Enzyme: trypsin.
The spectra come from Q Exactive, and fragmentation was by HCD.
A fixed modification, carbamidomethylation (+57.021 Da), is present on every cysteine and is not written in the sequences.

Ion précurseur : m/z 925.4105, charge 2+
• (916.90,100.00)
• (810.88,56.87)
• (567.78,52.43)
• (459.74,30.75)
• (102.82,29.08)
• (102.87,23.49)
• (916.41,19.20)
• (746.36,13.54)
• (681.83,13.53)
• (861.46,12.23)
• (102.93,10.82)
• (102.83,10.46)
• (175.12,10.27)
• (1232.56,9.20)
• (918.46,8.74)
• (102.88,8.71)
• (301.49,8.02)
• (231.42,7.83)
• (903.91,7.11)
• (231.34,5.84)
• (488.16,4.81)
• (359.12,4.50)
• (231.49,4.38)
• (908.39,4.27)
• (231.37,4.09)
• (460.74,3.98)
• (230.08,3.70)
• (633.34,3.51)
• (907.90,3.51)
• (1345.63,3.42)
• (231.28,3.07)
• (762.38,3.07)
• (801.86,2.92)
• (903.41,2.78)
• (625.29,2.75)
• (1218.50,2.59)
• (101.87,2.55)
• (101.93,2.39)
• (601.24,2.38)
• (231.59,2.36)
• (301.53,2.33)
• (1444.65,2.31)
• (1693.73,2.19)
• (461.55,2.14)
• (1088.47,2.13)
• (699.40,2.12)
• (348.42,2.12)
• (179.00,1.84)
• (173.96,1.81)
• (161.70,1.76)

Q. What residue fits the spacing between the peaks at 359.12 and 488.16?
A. The spacing of 129.04 matches glutamate (E), whose residue mass is 129.04.

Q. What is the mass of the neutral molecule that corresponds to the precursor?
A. 1848.806 Da = 2 × (m/z − 1.00728).

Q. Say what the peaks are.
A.
mz,ion
175.12,y1 +R
633.34,y6
762.38,y7 +E
918.46,y8 +R
459.74,y8++
567.78,y10++ +TD
625.29,y11++ +D
681.83,y12++ +L
746.36,y13++ +E
810.88,y14++ +E
230.08,b2 +ND
359.12,b3 +E
488.16,b4 +E
601.24,b5 +L
1088.47,b9
1232.56,y11-NH3
1345.63,y12-NH3
916.41,prec-H2O++
916.90,prec-NH3++

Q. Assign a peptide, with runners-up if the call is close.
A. NDEELDTDRENLGSSR
Chance of being right: 0.99

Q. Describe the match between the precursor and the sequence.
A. The calculated m/z equals 925.4116; accordingly, the error equals -1.2 ppm.